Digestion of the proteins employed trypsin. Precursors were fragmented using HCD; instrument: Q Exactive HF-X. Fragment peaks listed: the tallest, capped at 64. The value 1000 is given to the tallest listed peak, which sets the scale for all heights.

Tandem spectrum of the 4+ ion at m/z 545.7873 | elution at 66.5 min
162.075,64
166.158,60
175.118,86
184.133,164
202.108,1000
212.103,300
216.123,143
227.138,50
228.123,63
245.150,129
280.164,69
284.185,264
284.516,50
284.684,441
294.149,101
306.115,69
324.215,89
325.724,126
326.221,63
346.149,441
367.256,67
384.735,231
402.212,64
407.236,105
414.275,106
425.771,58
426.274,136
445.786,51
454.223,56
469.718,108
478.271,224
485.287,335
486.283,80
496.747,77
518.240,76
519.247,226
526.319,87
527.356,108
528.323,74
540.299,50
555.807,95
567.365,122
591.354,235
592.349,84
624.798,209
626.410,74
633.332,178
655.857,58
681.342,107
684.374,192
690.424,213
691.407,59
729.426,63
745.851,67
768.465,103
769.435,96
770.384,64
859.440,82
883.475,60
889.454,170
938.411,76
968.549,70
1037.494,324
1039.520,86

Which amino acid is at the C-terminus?
That is lysine (K).

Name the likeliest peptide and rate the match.
AKHDEIEDVPNLEVLALM[Oxidation]K
How sure: 0.99

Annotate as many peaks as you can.
294.149 is y2, 407.236 is y3, 414.275 is y4-CH4SO, 469.718 is b8(2+), 478.271 is y4, 519.247 is b9(2+), 527.356 is y5-CH4SO, 591.354 is y5, 624.798 is b11(2+), 681.342 is b12(2+), 690.424 is y6, 745.851 is b13(2+), 938.411 is b8, 1037.494 is b9

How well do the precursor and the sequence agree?
Compared with the calculated m/z (545.7871), the error amounts to +0.3 ppm.